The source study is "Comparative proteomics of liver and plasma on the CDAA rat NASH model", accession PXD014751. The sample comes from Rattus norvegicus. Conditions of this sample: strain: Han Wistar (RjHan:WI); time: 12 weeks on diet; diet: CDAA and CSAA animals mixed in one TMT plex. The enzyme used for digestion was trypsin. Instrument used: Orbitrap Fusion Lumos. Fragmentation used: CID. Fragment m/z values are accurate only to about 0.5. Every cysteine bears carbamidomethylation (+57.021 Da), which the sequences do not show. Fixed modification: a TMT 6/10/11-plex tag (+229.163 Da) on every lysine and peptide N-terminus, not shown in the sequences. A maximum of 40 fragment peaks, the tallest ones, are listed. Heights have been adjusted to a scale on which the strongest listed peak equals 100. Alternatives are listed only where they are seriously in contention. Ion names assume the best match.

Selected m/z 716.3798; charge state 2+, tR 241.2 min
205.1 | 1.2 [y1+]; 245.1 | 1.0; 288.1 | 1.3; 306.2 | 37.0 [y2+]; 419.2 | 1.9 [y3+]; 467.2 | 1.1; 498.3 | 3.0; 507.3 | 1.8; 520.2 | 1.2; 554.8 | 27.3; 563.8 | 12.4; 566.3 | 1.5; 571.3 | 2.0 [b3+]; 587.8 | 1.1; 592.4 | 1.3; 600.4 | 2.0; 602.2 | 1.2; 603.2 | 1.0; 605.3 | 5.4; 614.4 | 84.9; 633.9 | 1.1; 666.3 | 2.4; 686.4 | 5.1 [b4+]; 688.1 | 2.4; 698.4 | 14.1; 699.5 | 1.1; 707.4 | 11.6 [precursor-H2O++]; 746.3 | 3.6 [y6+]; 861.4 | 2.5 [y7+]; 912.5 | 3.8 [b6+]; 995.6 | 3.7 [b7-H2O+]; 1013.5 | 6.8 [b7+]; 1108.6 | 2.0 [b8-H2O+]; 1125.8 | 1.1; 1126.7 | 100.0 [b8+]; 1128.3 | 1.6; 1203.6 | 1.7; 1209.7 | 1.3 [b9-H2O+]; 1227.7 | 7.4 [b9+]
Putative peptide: LDIDPETITW (99%)
Chemical formula: C63[13C]4H103N12[15N]O21
Precursor error: -3.2 ppm
Intensity explained: 52%
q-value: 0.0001
Peptide ends: one end was not made by the enzyme
Residues whose order the peaks leave open: L1-I3, P5-E6